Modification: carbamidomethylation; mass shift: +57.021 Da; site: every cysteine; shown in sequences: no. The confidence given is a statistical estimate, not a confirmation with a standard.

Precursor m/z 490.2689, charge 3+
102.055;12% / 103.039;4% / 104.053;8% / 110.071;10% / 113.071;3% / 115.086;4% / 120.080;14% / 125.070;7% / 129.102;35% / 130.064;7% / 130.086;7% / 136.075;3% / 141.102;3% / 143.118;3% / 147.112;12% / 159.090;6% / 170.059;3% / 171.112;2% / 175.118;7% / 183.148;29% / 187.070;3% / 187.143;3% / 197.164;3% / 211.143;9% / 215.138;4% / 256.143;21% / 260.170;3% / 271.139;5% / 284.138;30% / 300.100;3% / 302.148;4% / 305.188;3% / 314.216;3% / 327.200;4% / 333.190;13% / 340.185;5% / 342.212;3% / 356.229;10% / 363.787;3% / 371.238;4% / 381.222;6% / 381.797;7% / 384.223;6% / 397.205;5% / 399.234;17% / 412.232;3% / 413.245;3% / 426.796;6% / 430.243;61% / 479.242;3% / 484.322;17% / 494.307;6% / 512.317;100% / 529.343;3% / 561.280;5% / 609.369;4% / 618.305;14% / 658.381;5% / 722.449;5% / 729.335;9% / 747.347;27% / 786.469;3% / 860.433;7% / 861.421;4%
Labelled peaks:
y1 +K: 147.112
y2 +W: 333.190
y3 +P: 430.243
y4 +M: 561.280
y5 +G: 618.305
y6 +E: 747.347
y7 +I: 860.433
y8^2 +P: 479.242
b4: 342.212
b5 +G: 399.234
b6 +L: 512.317
b7 +P: 609.369
b7^2: 305.188
b8 +I: 722.449
y1-H2O: 129.102
y1-NH3: 130.086
y3-H2O: 412.232
y6-H2O: 729.335
b3-H2O^2: 113.071
b5-H2O: 381.222
b6-H2O: 494.307
a4: 314.216
a5: 371.238
a6: 484.322
int GL-CO: 143.118
int GL: 171.112
int LP-CO: 183.148
int EG: 187.070
int LP: 211.143
int PW-CO: 256.143
int GGVG: 271.139
int PW: 284.138
int GVGL: 327.200
int PIE: 340.185
int PIEG: 397.205
imm(E): 102.055
imm(M): 104.053
imm(W): 159.090
Candidate: KGGVGLPIEGMPWK
Reliability: 99%
Could also be: none in contention
Formula: C68H109N17O17S | Monoisotopic mass: 1467.7908 Da | Precursor error: -4.0 ppm | Bonds covered: 10 of 13 | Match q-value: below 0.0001 | Protein: Putative Cytochrome c (NITMOv2_0739, A0A0K2G8B3) | Protein positions: 192-205 | Neutral mass: 1467.785 Da | Order not shown by the fragments: K1-V4

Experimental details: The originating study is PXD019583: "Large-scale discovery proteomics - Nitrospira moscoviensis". Derived from Nitrospira moscoviensis. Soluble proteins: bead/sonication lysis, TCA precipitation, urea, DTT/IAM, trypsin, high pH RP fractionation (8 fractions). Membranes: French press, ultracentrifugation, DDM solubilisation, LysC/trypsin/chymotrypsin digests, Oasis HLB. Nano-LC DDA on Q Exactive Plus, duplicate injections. Recorded for this sample: run type: fraction series; strain: M-1; genome: NZ_CP011801.1; material: cells; medium: NOB mineral salts medium with nitrite; setting: membrane bioreactor, steady state; extract: soluble protein fraction, high pH reversed-phase fractionated; fraction: high pH fraction 6. Cleaved with trypsin.